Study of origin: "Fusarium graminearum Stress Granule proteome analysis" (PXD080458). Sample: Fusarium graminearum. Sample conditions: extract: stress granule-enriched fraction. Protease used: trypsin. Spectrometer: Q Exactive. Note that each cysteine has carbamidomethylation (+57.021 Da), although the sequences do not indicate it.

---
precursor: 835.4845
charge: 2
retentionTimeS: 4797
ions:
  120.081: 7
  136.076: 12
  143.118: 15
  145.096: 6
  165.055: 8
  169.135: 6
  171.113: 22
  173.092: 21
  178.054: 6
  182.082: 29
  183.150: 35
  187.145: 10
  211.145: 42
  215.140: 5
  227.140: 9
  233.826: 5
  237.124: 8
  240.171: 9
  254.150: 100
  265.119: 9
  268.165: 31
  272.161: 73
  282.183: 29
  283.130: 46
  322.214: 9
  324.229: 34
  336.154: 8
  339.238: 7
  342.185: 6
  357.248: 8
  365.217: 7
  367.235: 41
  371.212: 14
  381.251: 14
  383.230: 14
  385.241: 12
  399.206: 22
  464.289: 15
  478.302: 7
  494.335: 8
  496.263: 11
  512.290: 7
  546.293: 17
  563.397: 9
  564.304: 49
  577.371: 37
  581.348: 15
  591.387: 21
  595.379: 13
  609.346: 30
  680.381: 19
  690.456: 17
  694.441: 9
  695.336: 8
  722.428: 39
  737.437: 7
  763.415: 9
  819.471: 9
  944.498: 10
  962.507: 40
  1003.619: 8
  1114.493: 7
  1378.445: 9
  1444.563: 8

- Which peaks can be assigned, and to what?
  182.082 is y1, 283.130 is y2, 564.304 is y5, 962.507 is y9, 171.113 is b2, 272.161 is b3, 385.241 is b4, 595.379 is b6, 265.119 is y2-H2O, 336.154 is y3-H2O, 546.293 is y5-H2O, 944.498 is y9-H2O, 254.150 is b3-H2O, 367.235 is b4-H2O, 464.289 is b5-H2O, 577.371 is b6-H2O, 690.456 is b7-H2O, 143.118 is a2, 357.248 is a4, 145.096 is int AT-CO, 173.092 is int AT, 183.150 is int IP-CO, 187.145 is int IT-CO, 211.145 is int IP, 215.140 is int IT, 268.165 is int LPG, 282.183 is int PIA, 324.229 is int IPI, 342.185 is int IMP, 381.251 is int ILPG, 383.230 is int PIAT, 399.206 is int PGIM, 478.302 is int PILPG, 496.263 is int PGIMP, 591.387 is int PILPGI, 609.346 is int PGIMPI, 136.076 is Imm-Y

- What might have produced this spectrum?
  1. GITIPILPGIMPIATY, 99%

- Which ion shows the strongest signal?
  At m/z 254.150 the ion is b3-H2O, which denotes the first 3 residues (GIT), charge 1+ after loss of water.

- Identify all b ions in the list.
  b2, b3, b4 and b6.